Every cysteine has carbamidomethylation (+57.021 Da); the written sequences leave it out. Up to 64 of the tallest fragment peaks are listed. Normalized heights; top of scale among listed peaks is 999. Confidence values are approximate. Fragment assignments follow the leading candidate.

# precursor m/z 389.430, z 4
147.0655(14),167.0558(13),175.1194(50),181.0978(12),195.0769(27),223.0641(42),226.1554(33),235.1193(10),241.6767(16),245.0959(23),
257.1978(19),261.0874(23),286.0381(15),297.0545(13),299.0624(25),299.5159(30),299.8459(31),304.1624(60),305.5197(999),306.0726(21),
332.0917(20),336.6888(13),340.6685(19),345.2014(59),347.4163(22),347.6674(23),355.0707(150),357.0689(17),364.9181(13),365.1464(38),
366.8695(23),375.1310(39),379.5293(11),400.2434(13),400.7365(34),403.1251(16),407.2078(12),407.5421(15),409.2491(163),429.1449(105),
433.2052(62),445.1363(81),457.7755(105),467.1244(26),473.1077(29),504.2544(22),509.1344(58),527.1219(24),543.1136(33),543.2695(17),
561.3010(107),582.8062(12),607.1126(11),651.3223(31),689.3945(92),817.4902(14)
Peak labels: 175.1194: y(1) +R; 304.1624: y(2) +E; 433.2052: y(3) +E; 561.3010: y(4) +K; 689.3945: y(5) +K; 345.2014: y(5)^2; 817.4902: y(6) +K; 409.2491: y(6)^2; 457.7755: y(7)^2 +P; 305.5197: y(7)^3; 336.6888: y(5)-17^2; 400.2434: y(6)-18^2; 400.7365: y(6)-17^2; 195.0769: b(2)-17; 226.1554: PK internal; 245.0959: PM(+15.99) internal; 257.1978: KK internal; 527.1219: PM(+15.99)S(+79.97)D internal
Rank 1: NPM(+15.99)S(+79.97)DPKKKEER - near certain
Molecular formula: C60H104N19O25PS | Matched intensity: 63% | Bond coverage: 7 of 11

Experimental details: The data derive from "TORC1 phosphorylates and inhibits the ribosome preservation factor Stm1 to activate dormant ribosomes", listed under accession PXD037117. The study's record names Saccharomyces cerevisiae and Homo sapiens. Conditions of this sample: extract: phosphopeptides (Fe(III)-IMAC enrichment). Acquired on Orbitrap Fusion Lumos.